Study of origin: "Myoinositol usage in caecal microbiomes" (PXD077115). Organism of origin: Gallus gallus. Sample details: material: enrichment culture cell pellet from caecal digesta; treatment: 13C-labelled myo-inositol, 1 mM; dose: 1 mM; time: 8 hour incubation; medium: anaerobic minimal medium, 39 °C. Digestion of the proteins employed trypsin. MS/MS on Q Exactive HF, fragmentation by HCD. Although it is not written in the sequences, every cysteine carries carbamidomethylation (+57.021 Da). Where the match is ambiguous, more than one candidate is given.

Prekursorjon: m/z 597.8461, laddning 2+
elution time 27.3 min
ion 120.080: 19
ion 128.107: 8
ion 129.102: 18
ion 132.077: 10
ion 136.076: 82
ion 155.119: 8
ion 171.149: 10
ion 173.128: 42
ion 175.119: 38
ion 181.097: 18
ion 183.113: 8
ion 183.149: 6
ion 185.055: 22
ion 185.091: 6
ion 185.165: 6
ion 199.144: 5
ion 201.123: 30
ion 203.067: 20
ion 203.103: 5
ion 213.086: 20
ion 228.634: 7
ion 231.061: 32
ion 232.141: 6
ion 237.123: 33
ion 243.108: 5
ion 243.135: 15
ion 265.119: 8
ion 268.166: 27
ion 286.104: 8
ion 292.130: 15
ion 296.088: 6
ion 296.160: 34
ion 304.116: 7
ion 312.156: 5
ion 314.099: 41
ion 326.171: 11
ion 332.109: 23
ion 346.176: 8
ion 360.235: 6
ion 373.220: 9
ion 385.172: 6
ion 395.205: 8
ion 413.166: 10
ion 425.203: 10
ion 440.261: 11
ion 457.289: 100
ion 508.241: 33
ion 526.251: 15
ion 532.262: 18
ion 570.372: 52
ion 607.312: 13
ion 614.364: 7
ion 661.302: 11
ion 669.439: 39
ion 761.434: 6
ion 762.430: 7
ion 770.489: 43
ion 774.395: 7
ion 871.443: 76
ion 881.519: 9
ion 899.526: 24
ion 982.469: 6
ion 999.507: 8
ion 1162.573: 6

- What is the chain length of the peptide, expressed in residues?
  Length: 11 residues.

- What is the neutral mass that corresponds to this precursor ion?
  1193.678 Da, which is the difference m/z − 1.00728 multiplied by 2.

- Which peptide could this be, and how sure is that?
  * (-17.03)-QAIETVLPGKR (secure)

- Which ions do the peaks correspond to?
  175.119 y1+; 268.166 a3+; 296.160 b3+; 360.235 y3+; 425.203 b4+; 440.261 y4-NH3+; 457.289 y4+; 508.241 b5-H2O+; 526.251 b5+; 570.372 y5+; 607.312 b6-H2O+; 669.439 y6+; 770.489 y7+; 881.519 y8-H2O+; 899.526 y8+
Likely also present: DDTVVTYQPLEHYGR, 3+, precursor 598.29. Ions: 231.061 b2+; 232.141 y2+; 332.109 b3+; 395.205 y3+; 532.262 y4+; 661.302 y5+; 774.395 y6+; 871.443 y7+; 999.507 y8+